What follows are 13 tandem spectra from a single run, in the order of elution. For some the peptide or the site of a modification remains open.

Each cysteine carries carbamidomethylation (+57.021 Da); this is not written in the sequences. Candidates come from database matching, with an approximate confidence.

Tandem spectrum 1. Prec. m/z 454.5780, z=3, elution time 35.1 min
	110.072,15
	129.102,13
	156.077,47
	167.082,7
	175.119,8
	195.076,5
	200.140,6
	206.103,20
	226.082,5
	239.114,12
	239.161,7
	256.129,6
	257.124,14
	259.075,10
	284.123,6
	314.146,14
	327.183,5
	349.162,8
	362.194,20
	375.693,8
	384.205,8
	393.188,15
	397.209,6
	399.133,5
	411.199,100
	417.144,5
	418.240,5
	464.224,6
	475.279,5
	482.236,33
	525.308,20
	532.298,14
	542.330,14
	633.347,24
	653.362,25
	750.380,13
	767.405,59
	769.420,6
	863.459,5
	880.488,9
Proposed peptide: KPADLQNLAPGTH (prob. 99%)
Precursor neutral mass: 1360.712 Da
Interpreted peaks:
y4	411.199
b7	767.405
y1	156.077
y5	482.236
b6	653.362
b5	525.308
y4++	206.103
Imm-H	110.072
y4-H2O	393.188
y3	314.146
y2	257.124
b7-NH3	750.380
y2-H2O	239.114
b8	880.488
b7++	384.205
b7-NH3++	375.693
internal PGT	256.129
internal PAD	284.123
internal PADL	397.209
y5-H2O	464.224
b6++	327.183
b8-NH3	863.459

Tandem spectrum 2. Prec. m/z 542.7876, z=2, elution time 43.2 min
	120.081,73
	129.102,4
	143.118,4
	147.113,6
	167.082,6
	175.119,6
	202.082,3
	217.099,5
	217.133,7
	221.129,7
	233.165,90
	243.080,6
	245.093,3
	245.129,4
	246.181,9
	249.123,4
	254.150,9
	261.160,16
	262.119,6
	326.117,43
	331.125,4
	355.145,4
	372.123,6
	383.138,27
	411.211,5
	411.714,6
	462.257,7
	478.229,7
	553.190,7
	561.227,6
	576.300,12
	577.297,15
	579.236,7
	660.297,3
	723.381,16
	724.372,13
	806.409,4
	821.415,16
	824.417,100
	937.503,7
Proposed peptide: FITFNSEVK (prob. 99%)
Precursor neutral mass: 1083.561 Da
Interpreted peaks:
y7	824.417
a2	233.165
Imm-F	120.081
b2	261.160
y5	576.300
y2	246.181
y4	462.257
internal TF-CO	221.129
y8	937.503
y1	147.113
internal FN	262.119
internal TF	249.123
y1-H2O	129.102
internal NSE	331.125
y7-H2O	806.409
internal NS	202.082

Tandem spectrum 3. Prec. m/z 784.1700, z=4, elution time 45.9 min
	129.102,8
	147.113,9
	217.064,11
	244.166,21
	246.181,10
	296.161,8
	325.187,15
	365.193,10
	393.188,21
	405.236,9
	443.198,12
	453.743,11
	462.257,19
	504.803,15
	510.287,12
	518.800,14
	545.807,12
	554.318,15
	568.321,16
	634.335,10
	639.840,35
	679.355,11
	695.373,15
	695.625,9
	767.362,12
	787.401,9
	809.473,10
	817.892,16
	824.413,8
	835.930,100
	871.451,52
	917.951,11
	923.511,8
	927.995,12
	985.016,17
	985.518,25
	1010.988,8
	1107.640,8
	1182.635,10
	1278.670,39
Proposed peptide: DLKRKPADLQNLAPGTHPPFITFNSEVK (prob. 90%)
Precursor neutral mass: 3132.651 Da
Interpreted peaks:
y15++	835.930
y16++	871.451
y11	1278.670
y11++	639.840
y18++ iso1	985.518
internal PGTH	393.188
y4	462.257
y18++	985.016
y17++	927.995
y2	246.181
y14++	787.401
y1	147.113
y1-H2O	129.102
y7	824.413

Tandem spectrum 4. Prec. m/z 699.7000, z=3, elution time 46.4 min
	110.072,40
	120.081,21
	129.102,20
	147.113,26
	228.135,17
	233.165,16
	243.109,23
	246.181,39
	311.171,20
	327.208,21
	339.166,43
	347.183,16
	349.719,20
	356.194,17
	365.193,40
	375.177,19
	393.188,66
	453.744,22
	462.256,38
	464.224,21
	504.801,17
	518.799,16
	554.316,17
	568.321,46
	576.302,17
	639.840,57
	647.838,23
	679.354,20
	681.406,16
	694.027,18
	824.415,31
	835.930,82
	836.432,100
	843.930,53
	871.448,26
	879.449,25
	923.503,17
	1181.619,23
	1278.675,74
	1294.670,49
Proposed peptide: QNLAPGTHPPFITFNSEVK (prob. 99%)
Precursor neutral mass: 2096.078 Da
Interpreted peaks:
y15++ iso1	836.432
y15++	835.930
y11	1278.675
internal PGTH	393.188
y11++	639.840
b3-NH3	339.166
Imm-H	110.072
y2	246.181
y4	462.256
y7	824.415
y1	147.113
y16++	871.448
y10	1181.619
b2	243.109
Imm-F	120.081
y1-H2O	129.102
b13-NH3++	679.354
precursor-NH3+++	694.027
internal NL	228.135
b3	356.194
y5	576.302

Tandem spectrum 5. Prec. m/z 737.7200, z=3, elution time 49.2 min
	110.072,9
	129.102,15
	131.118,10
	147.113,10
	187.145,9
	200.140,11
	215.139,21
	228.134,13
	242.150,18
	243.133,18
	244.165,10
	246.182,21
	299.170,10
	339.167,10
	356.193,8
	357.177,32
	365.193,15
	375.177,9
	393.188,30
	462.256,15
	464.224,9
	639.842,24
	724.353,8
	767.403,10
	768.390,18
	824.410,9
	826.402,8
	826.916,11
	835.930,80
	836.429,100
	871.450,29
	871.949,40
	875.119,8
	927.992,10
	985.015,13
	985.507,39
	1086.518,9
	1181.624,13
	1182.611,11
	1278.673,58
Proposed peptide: LQN[+0.9840]LAPGTHPPFITFNSEVK (prob. 70%); LQ[+0.9840]NLAPGTHPPFITFNSEVK (prob. 25%)
Same sequence; the site is what is uncertain.
Precursor neutral mass: 2210.138 Da
Interpreted peaks (top candidate):
y15++ iso1	836.429
y15++	835.930
y11	1278.673
y16++ iso1	871.949
y18++	985.507
b3	357.177
internal PGTH	393.188
y16++	871.450
y11++	639.842
y2	246.182
internal IT	215.139
b2	242.150
y1-H2O	129.102
y4	462.256
y10	1181.624
y17++	927.992
y1	147.113
b3-H2O	339.167
Imm-H	110.072
y7	824.410
internal IT-CO	187.145

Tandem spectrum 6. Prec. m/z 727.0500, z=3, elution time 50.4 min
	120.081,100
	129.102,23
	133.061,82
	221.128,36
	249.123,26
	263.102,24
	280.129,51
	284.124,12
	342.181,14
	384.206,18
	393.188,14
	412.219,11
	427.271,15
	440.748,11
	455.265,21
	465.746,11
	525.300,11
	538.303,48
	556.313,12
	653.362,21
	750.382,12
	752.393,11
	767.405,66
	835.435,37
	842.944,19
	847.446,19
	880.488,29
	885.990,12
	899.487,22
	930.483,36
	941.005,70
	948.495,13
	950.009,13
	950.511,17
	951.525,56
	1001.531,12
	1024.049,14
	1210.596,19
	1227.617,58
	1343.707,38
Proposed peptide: KPADLQNLAPGTHPPFITFN at M+1 (prob. 90%)
Precursor neutral mass: 2178.128 Da (M+1 peak)
Interpreted peaks:
Imm-F	120.081
y1	133.061
b18-H2O++	941.005
b7	767.405
y11	1227.617
b9	951.525
y2	280.129
b13	1343.707
y7	835.435
internal TF-CO	221.128
b8	880.488
internal TF	249.123
y2-NH3	263.102
b17++	899.487
internal PPFI	455.265
b6	653.362
y11-NH3	1210.596
b16++	842.944
b7++	384.206
b18++ iso1	950.511
internal PPF	342.181
internal PGTH	393.188
b18++	950.009
internal PAD	284.124
internal PPFIT	556.313
b7-NH3	750.382
b5	525.300
b8++	440.748
b4	412.219

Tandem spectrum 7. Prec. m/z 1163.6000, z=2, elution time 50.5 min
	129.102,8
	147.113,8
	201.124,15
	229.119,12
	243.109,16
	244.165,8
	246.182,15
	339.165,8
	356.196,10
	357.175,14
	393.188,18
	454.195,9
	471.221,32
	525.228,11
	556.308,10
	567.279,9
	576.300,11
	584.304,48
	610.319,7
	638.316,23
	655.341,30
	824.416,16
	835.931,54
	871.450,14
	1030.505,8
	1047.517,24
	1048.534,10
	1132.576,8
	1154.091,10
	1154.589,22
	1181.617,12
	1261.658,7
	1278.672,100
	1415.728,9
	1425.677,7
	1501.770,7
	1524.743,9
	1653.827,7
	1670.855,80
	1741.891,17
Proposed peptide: DLQNLAPGTHPPFITFNSEVK at M+1 (prob. 90%)
Precursor neutral mass: 2325.185 Da (M+1 peak)
Interpreted peaks:
y11	1278.672
y15	1670.855
y15++	835.931
b5	584.304
b4	471.221
b6	655.341
b10	1047.517
b6-NH3	638.316
precursor-NH3++	1154.589
internal PGTH	393.188
y16	1741.891
y7	824.416
internal QN	243.109
y2	246.182
a2	201.124
b3	357.175
y16++	871.450
y10	1181.617
b2	229.119
y5	576.300
precursor-H2O++	1154.091
internal LQN	356.196
a5	556.308
b5-NH3	567.279
y12	1415.728
b4-NH3	454.195
b3-H2O	339.165
b10-NH3	1030.505
y1	147.113
y1-H2O	129.102
b14	1501.770
y15-NH3	1653.827
y11-NH3	1261.658

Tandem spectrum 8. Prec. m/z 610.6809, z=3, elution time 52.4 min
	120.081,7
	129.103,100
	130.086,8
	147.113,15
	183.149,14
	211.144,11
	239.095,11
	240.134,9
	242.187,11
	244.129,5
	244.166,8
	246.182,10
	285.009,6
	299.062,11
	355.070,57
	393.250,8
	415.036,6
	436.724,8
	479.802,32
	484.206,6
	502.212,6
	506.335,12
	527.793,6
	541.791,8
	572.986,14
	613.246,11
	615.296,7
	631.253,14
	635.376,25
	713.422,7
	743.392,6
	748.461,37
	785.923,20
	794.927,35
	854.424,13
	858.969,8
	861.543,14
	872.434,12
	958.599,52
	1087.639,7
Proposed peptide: LKEEDKEPLIELFVK (prob. 99%)
Precursor neutral mass: 1829.021 Da
Interpreted peaks:
y1-H2O	129.103
y8	958.599
y6	748.461
y13++	794.927
y8++	479.802
y5	635.376
y13-H2O++	785.923
y1	147.113
y14+++	572.986
internal PL-CO	183.149
y7	861.543
b7-H2O	854.424
y4	506.335
b7	872.434
b2	242.187
internal PL	211.144
y2	246.182
y3	393.250
b9++	541.791
y14++	858.969
b7++	436.724
y1-NH3	130.086
b5	615.296
y9	1087.639
Imm-F	120.081
internal PLIELF	713.422
b6	743.392
internal KEED	502.212
internal DK	244.129

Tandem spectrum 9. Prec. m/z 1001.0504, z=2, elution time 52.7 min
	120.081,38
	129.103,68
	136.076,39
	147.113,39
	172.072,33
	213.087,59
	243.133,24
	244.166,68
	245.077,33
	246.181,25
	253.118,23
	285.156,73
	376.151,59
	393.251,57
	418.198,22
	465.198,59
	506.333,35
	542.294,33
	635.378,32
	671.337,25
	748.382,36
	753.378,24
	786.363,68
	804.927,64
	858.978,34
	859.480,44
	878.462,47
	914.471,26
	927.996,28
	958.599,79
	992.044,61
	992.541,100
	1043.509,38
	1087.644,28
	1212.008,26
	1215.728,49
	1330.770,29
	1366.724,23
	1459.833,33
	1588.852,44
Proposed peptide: NGLKEEDKEPLIELFVK (prob. 99%)
Precursor neutral mass: 2000.086 Da
Interpreted peaks:
precursor-NH3++	992.541
y8	958.599
b3	285.156
y1-H2O	129.103
b7	786.363
b14++	804.927
precursor-H2O++	992.044
y3	393.251
y10	1215.728
b15++	878.462
y13	1588.852
y14++ iso1	859.480
y1	147.113
Imm-F	120.081
b9	1043.509
b13++	748.382
y4	506.333
y14++	858.978
internal ED	245.077
b2	172.072
b5	542.294
y5	635.378
y11	1330.770
b16++	927.996
y9	1087.644
b8	914.471
b6	671.337
y2	246.181
internal IE	243.133
b12	1366.724

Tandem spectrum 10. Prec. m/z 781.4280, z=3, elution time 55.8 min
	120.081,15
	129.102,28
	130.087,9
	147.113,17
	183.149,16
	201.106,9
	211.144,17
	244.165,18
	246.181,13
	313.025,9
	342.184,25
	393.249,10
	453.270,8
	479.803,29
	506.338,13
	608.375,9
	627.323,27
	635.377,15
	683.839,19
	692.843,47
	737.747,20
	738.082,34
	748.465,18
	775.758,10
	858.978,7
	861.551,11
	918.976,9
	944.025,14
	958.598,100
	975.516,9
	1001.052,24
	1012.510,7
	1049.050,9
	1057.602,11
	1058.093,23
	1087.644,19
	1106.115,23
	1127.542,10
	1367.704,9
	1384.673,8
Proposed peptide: MPLNGLKEEDKEPLIELFVK (prob. 99%)
Precursor neutral mass: 2341.262 Da
Interpreted peaks:
y8	958.598
b12++	692.843
y19+++ iso1	738.082
y8++	479.803
y1-H2O	129.102
b3	342.184
y17++	1001.052
y19++	1106.115
y19+++	737.747
b12-H2O++	683.839
y9	1087.644
y6	748.465
internal PL	211.144
y1	147.113
internal PL-CO	183.149
y5	635.377
Imm-F	120.081
y16++	944.025
y4	506.338
y2	246.181
y18++	1057.602
y7	861.551
b10	1127.542
precursor-NH3+++	775.758
y3	393.249
y10++	608.375
a2	201.106
b16++	918.976
b17++	975.516
b18++	1049.050
y1-NH3	130.087
internal EPLI	453.270
b12	1384.673
b9	1012.510
y14++	858.978

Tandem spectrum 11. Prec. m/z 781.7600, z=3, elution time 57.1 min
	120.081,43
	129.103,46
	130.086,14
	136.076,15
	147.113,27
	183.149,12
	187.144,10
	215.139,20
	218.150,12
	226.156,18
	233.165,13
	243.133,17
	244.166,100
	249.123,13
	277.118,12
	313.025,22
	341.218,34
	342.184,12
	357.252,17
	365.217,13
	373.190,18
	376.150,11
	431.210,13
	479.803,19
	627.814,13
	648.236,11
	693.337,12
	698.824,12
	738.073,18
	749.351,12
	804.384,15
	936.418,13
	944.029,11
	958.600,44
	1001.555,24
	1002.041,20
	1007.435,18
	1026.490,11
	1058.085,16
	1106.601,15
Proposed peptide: MPLN[+0.9840]GLKEEDKEPLIELFVK (prob. 90%)
Precursor neutral mass: 2342.258 Da
Interpreted peaks:
y1-H2O	129.103
y8	958.600
Imm-F	120.081
y1	147.113
y8++	479.803
y19+++	738.073
y18++	1058.085
y19++	1106.601
y1-NH3	130.086
b12++	693.337
b3	342.184
y16++	944.029

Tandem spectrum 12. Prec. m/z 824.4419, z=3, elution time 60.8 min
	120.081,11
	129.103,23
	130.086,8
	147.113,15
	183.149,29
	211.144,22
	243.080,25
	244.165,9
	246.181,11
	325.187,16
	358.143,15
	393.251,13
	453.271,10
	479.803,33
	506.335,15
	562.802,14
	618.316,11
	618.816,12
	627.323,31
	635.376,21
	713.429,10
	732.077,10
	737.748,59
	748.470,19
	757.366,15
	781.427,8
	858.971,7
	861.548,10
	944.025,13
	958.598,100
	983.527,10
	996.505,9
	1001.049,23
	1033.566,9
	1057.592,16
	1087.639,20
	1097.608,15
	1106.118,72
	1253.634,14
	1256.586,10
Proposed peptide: [+42.0106]-SMPLNGLKEEDKEPLIELFVK (prob. 99%)
Precursor neutral mass: 2470.304 Da
Interpreted peaks:
y8	958.598
y19++	1106.118
y19+++	737.748
y8++	479.803
internal PL-CO	183.149
b2-H2O	243.080
y17++	1001.049
y1-H2O	129.103
internal PL	211.144
y5	635.376
y9	1087.639
internal PLN	325.187
y18++	1057.592
b3	358.143
y1	147.113
b13++	757.366
y4	506.335
y19-NH3++	1097.608
y3	393.251
y16++	944.025
y2	246.181
Imm-F	120.081
y7	861.548
b11	1256.586
internal EPLI	453.271
y1-NH3	130.086
y20+++	781.427
y14++	858.971

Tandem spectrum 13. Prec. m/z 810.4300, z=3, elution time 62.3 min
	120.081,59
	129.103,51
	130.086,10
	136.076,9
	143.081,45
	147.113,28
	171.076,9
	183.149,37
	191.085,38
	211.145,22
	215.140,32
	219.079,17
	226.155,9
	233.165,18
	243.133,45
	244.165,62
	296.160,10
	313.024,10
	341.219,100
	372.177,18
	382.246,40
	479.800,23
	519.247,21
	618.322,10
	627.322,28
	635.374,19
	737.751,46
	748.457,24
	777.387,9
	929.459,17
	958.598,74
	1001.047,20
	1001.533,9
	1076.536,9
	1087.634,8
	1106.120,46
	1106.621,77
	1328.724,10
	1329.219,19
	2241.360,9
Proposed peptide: SMPLNGLKEEDKEPLIELFVK (prob. 90%)
Precursor neutral mass: 2428.268 Da
Interpreted peaks:
y19++ iso1	1106.621
y8	958.598
Imm-F	120.081
y1-H2O	129.103
y19++	1106.120
y19+++	737.751
a2	191.085
y1	147.113
y6	748.457
y8++	479.800
y17++	1001.047
y5	635.374
b2	219.079
y1-NH3	130.086
y9	1087.634

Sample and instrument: Species: Homo sapiens. Fragmented by HCD.